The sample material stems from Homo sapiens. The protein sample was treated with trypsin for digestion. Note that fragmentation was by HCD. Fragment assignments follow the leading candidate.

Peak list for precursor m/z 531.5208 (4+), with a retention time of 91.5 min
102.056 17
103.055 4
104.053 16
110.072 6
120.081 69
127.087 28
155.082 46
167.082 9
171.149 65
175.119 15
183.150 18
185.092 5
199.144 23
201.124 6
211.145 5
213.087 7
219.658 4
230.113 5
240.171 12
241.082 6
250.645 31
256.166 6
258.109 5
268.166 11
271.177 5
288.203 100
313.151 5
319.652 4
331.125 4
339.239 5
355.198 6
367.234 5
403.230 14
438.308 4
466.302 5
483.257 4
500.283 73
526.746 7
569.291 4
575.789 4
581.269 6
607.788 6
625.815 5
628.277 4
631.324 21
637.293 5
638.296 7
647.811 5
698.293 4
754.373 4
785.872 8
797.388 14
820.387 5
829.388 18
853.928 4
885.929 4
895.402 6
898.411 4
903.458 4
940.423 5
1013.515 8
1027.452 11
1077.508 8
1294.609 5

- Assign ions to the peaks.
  {"y1": 175.119, "y2": 288.203, "y3": 403.230, "y4": 500.283, "y4++": 250.645, "y5": 631.324, "y9": 1077.508, "y10++": 607.788, "y14++": 785.872, "y15++": 829.388, "y16++": 885.929, "b2": 199.144, "b3": 256.166, "b5": 466.302, "b13++": 625.815, "y2-NH3": 271.177, "y4-NH3": 483.257, "y9-CH4SO": 1013.515, "y10-CH4SO++": 575.789, "y15-CH4SO++": 797.388, "y15-H2O++": 820.387, "y16-CH4SO++": 853.928, "a2": 171.149, "a5": 438.308, "internal GP-CO": 127.087, "internal GP": 155.082, "internal PI-CO": 183.150, "internal PD-CO": 185.092, "internal IS": 201.124, "internal PI": 211.145, "internal PD": 213.087, "internal GPI": 268.166, "internal SGAD": 331.125, "internal GPIS": 355.198, "internal VGPI": 367.234, "E immonium": 102.056, "M immonium": 104.053, "H immonium": 110.072}

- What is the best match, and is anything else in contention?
  VVGPISGADLHGM(+15.99)LEMPDLR
ID confidence: 0.99

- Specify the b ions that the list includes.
  b2, b3, b5 and b13.

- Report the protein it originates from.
  Desmoglein-1 (DSG1, Q02413), residues 868 to 887.

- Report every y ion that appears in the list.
  y1, y2, y3, y4, y5, y9, y10, y14, y15 and y16.

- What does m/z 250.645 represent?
  What appears at m/z 250.645 is y4++, namely the last 4 residues (PDLR), charge 2+.